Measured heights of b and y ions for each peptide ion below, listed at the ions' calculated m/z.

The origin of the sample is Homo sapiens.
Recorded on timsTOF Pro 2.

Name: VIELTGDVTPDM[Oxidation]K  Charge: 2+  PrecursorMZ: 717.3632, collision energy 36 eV
[
(342.2024,0.907) (b3);
(455.2864,0.367) (b4);
(506.2279,1.000) (y4);
(556.3341,0.245) (b5);
(607.2756,0.253) (y5);
(613.3555,0.629) (b6);
(728.3825,0.354) (b7);
(821.3710,0.586) (y7);
(827.4509,0.316) (b8);
(878.3924,0.384) (y8);
(979.4401,0.764) (y9);
(1092.5242,0.646) (y10);
(1221.5668,0.473) (y11)
]

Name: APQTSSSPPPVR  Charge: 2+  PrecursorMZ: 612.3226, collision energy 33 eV
[
(297.1557,0.400) (b3);
(398.2034,0.528) (b4);
(468.2929,0.547) (y4);
(485.2354,0.180) (b5);
(565.3456,0.987) (y5);
(572.2675,0.272) (b6);
(652.3777,0.439) (y6);
(659.2995,0.367) (b7);
(739.4097,1.000) (y7);
(826.4418,0.780) (y8);
(927.4894,0.751) (y9);
(1049.5262,0.417) (b11);
(1055.5480,0.348) (y10)
]

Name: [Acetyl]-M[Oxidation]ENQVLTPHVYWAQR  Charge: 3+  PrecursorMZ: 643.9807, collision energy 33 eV
[
(374.2146,0.633) (y3);
(480.2459,1.000) (y7²⁺);
(528.7723,0.961) (y8²⁺);
(560.2939,0.633) (y4);
(579.2961,0.449) (y9²⁺);
(635.8382,0.609) (y10²⁺);
(660.2657,0.377) (b5);
(685.3724,0.894) (y11²⁺);
(723.3573,0.720) (y5);
(749.4017,0.416) (y12²⁺);
(806.4232,0.734) (y13²⁺);
(822.4257,0.420) (y6);
(874.3975,0.295) (b7);
(1056.5374,0.696) (y8);
(1157.5851,0.324) (y9);
(1556.7202,0.048) (b12)
]

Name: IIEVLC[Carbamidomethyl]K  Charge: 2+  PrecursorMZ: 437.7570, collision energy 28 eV
[
(307.1435,1.000) (y2);
(356.2180,0.208) (b3);
(420.2275,0.681) (y3);
(455.2864,0.276) (b4);
(519.2960,0.176) (y4);
(648.3385,0.794) (y5);
(761.4226,0.145) (y6)
]